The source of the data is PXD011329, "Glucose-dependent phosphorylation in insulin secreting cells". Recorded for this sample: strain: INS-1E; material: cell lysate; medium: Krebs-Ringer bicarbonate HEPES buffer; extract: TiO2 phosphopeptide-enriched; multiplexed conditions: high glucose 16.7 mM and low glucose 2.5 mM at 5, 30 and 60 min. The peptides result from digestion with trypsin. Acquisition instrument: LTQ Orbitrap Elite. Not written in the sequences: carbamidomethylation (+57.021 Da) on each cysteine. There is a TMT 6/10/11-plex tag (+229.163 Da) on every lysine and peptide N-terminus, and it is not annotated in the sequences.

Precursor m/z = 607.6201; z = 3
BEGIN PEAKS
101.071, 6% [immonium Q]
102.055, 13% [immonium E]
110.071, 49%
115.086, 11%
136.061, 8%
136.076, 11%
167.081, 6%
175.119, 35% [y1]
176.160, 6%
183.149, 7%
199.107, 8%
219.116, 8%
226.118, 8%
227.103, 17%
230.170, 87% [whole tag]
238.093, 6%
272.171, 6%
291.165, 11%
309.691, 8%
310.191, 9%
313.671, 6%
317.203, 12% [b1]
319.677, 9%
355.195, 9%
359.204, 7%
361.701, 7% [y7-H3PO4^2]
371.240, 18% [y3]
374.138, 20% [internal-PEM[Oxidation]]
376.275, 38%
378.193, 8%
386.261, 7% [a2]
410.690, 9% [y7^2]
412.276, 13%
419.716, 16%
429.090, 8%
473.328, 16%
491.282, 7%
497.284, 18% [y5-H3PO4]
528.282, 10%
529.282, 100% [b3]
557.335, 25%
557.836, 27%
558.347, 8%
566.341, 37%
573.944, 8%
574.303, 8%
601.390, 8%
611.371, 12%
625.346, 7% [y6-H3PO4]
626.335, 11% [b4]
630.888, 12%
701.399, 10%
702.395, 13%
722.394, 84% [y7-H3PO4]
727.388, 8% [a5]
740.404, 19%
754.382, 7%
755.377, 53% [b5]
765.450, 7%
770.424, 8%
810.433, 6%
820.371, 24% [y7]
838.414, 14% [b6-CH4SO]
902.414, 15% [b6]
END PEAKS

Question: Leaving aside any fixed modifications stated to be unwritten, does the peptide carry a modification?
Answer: Yes. Present: oxidation on M6 and phosphorylation on S11.

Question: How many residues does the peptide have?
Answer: The peptide has 14 residues.

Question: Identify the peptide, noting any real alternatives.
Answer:
* SPDPEM[Oxidation]VPQGS[Phospho]PVR: 0.99

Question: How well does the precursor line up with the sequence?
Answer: Calculation gives m/z 607.6199, hence an error of +0.3 ppm.

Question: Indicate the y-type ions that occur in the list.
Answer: y1, y3 and y7.

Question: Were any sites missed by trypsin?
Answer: None.

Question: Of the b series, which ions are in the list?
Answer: b1, b3, b4, b5 and b6.